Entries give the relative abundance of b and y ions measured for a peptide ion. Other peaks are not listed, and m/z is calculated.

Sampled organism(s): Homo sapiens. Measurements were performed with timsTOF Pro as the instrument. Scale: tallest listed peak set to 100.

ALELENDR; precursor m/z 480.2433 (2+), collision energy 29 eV
[
moz = 290.146; intensity = 21; assignment = y2
moz = 314.171; intensity = 13; assignment = b3
moz = 404.189; intensity = 45; assignment = y3
moz = 533.231; intensity = 32; assignment = y4
moz = 646.315; intensity = 44; assignment = y5
moz = 775.358; intensity = 100; assignment = y6
moz = 888.442; intensity = 14; assignment = y7
]

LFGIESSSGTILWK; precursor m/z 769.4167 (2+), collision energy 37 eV
[
moz = 261.160; intensity = 66; assignment = b2
moz = 318.181; intensity = 14; assignment = b3
moz = 333.192; intensity = 7; assignment = y2
moz = 446.276; intensity = 50; assignment = y3
moz = 559.360; intensity = 47; assignment = y4
moz = 647.340; intensity = 25; assignment = b6
moz = 717.429; intensity = 34; assignment = y6
moz = 804.461; intensity = 38; assignment = y7
moz = 891.493; intensity = 47; assignment = y8
moz = 978.525; intensity = 92; assignment = y9
moz = 979.473; intensity = 100; assignment = b10
moz = 1092.557; intensity = 31; assignment = b11
moz = 1107.568; intensity = 54; assignment = y10
moz = 1220.652; intensity = 47; assignment = y11
moz = 1277.674; intensity = 31; assignment = y12
]

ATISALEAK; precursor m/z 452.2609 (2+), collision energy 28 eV
[
moz = 347.193; intensity = 94; assignment = y3
moz = 444.245; intensity = 92; assignment = b5
moz = 460.277; intensity = 89; assignment = y4
moz = 531.314; intensity = 83; assignment = y5
moz = 618.346; intensity = 68; assignment = y6
moz = 731.430; intensity = 100; assignment = y7
]

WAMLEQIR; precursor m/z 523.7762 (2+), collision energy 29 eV
[
moz = 258.124; intensity = 14; assignment = b2
moz = 545.304; intensity = 48; assignment = y4
moz = 631.291; intensity = 38; assignment = b5
moz = 658.388; intensity = 50; assignment = y5
moz = 789.429; intensity = 100; assignment = y6
moz = 860.466; intensity = 32; assignment = y7
]

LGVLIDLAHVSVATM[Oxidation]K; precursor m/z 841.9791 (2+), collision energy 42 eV
[
moz = 270.181; intensity = 69; assignment = b3
moz = 383.265; intensity = 56; assignment = b4
moz = 395.196; intensity = 100; assignment = y3
moz = 466.233; intensity = 27; assignment = y4
moz = 496.349; intensity = 33; assignment = b5
moz = 565.301; intensity = 30; assignment = y5
moz = 611.376; intensity = 24; assignment = b6
moz = 652.333; intensity = 33; assignment = y6
moz = 724.460; intensity = 18; assignment = b7
moz = 751.402; intensity = 40; assignment = y7
moz = 795.497; intensity = 22; assignment = b8
moz = 888.461; intensity = 54; assignment = y8
moz = 932.556; intensity = 23; assignment = b9
moz = 959.498; intensity = 12; assignment = y9
moz = 1031.625; intensity = 28; assignment = b10
moz = 1072.582; intensity = 32; assignment = y10
moz = 1118.657; intensity = 33; assignment = b11
moz = 1187.609; intensity = 34; assignment = y11
moz = 1217.725; intensity = 28; assignment = b12
moz = 1288.762; intensity = 17; assignment = b13
moz = 1300.693; intensity = 14; assignment = y12
moz = 1413.777; intensity = 17; assignment = y13
]

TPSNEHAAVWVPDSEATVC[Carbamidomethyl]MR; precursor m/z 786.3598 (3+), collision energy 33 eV
[
moz = 454.217; intensity = 86; assignment = b9++
moz = 466.190; intensity = 39; assignment = y3
moz = 477.213; intensity = 44; assignment = y8++
moz = 547.257; intensity = 54; assignment = b10++
moz = 583.252; intensity = 70; assignment = y10++
moz = 596.791; intensity = 100; assignment = b11++
moz = 632.787; intensity = 36; assignment = y11++
moz = 666.284; intensity = 39; assignment = b6
moz = 737.321; intensity = 54; assignment = b7
moz = 737.343; intensity = 55; assignment = y6
moz = 808.358; intensity = 36; assignment = b8
moz = 866.386; intensity = 23; assignment = y7
moz = 907.427; intensity = 12; assignment = b9
moz = 953.418; intensity = 10; assignment = y8
moz = 1068.445; intensity = 20; assignment = y9
moz = 1093.506; intensity = 28; assignment = b10
moz = 1165.498; intensity = 9; assignment = y10
moz = 1192.575; intensity = 19; assignment = b11
]

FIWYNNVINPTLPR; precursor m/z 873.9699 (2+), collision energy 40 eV
[
moz = 261.160; intensity = 69; assignment = b2
moz = 447.239; intensity = 95; assignment = b3
moz = 583.356; intensity = 47; assignment = y5
moz = 697.399; intensity = 100; assignment = y6
moz = 810.483; intensity = 74; assignment = y7
moz = 909.552; intensity = 97; assignment = y8
moz = 937.457; intensity = 57; assignment = b7
moz = 1023.595; intensity = 18; assignment = y9
moz = 1050.541; intensity = 69; assignment = b8
moz = 1137.637; intensity = 49; assignment = y10
moz = 1164.584; intensity = 69; assignment = b9
moz = 1300.701; intensity = 77; assignment = y11
]

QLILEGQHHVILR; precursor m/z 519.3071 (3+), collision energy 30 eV
[
moz = 288.203; intensity = 24; assignment = y2
moz = 401.287; intensity = 45; assignment = y3
moz = 480.280; intensity = 91; assignment = y8++
moz = 500.355; intensity = 55; assignment = y4
moz = 544.802; intensity = 54; assignment = y9++
moz = 578.317; intensity = 52; assignment = b10++
moz = 597.361; intensity = 30; assignment = b5
moz = 601.344; intensity = 82; assignment = y10++
moz = 637.414; intensity = 100; assignment = y5
moz = 657.886; intensity = 25; assignment = y11++
moz = 774.473; intensity = 15; assignment = y6
moz = 902.532; intensity = 16; assignment = y7
moz = 959.553; intensity = 15; assignment = y8
moz = 1088.596; intensity = 23; assignment = y9
]

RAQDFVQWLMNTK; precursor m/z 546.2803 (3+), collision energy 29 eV
[
moz = 471.231; intensity = 49; assignment = b4
moz = 493.244; intensity = 70; assignment = y4
moz = 606.328; intensity = 63; assignment = y5
moz = 618.299; intensity = 93; assignment = b5
moz = 717.368; intensity = 100; assignment = b6
moz = 792.407; intensity = 35; assignment = y6
moz = 845.426; intensity = 51; assignment = b7
]

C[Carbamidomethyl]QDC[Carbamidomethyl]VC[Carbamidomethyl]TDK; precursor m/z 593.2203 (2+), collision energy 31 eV
[
moz = 363.187; intensity = 79; assignment = y3
moz = 404.123; intensity = 73; assignment = b3
moz = 523.218; intensity = 100; assignment = y4
moz = 622.286; intensity = 45; assignment = y5
moz = 782.317; intensity = 89; assignment = y6
moz = 897.344; intensity = 28; assignment = y7
moz = 1025.403; intensity = 52; assignment = y8
]

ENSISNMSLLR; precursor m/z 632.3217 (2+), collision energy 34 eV
[
moz = 401.287; intensity = 45; assignment = y3
moz = 488.319; intensity = 77; assignment = y4
moz = 531.241; intensity = 55; assignment = b5
moz = 619.360; intensity = 55; assignment = y5
moz = 645.284; intensity = 32; assignment = b6
moz = 733.403; intensity = 27; assignment = y6
moz = 820.435; intensity = 100; assignment = y7
moz = 933.519; intensity = 48; assignment = y8
moz = 1020.551; intensity = 22; assignment = y9
]

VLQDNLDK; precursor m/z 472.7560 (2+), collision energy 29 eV
[
moz = 262.140; intensity = 66; assignment = y2
moz = 375.224; intensity = 83; assignment = y3
moz = 489.267; intensity = 30; assignment = y4
moz = 604.294; intensity = 58; assignment = y5
moz = 732.352; intensity = 100; assignment = y6
moz = 845.436; intensity = 71; assignment = y7
]